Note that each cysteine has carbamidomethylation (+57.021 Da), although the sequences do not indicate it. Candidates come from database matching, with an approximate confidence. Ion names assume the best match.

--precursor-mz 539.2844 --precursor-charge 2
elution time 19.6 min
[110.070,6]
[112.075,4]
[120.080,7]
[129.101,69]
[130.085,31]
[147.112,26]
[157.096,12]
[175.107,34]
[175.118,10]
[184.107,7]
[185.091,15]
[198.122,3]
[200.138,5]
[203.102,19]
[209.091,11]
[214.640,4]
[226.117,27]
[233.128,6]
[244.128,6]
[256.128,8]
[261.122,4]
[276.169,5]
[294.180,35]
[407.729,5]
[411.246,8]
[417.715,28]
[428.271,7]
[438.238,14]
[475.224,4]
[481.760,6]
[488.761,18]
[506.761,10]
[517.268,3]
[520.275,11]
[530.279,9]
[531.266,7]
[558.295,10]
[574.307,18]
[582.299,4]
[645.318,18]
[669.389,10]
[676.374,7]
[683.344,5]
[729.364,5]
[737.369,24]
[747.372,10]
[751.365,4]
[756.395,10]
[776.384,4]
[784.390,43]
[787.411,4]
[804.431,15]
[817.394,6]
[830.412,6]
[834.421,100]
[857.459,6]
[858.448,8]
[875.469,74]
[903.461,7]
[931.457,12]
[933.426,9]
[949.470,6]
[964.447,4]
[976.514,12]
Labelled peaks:
147.11: y1 +K
294.18: y2 +F
520.28: y4 +PE
676.37: y5 +R
804.43: y6 +Q
875.47: y7 +A
438.24: y7 2+
976.51: y8 +T
488.76: y8 2+
203.10: b2 +TT
558.30: b5 +AQR
784.39: b7 +PE
931.46: b8 +F
129.10: y1-H2O
130.09: y1-NH3
276.17: y2-H2O
787.41: y6-NH3
857.46: y7-H2O
858.45: y7-NH3
185.09: b2-H2O
256.13: b3-H2O
175.11: a2
756.40: a7
903.46: a8
530.28: prec-H2O 2+
120.08: immonium F
Ranked matches:
1. TTAQRPEFK, probability 99%
Mods: none | Calculated mass: 1076.5615 Da | Precursor mass error: -6.7 ppm | Intensity explained: 55% | Backbone bonds with an ion: 7 of 8 | Source protein: Aldehyde dehydrogenase (Fjoh_2967, A5FFM7) | Location: 3-11 | Peptide ends: one end was not made by the enzyme

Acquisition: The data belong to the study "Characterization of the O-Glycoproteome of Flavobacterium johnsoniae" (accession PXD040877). Sample origin: Flavobacterium johnsoniae UW101. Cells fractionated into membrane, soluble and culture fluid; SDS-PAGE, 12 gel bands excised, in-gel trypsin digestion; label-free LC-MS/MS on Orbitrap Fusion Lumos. Experimental condition: strain: UW101; material: soluble fraction; extract: SDS-PAGE gel bands, trypsin digest. Cleavage enzyme: trypsin. MS instrument: Orbitrap Fusion Lumos.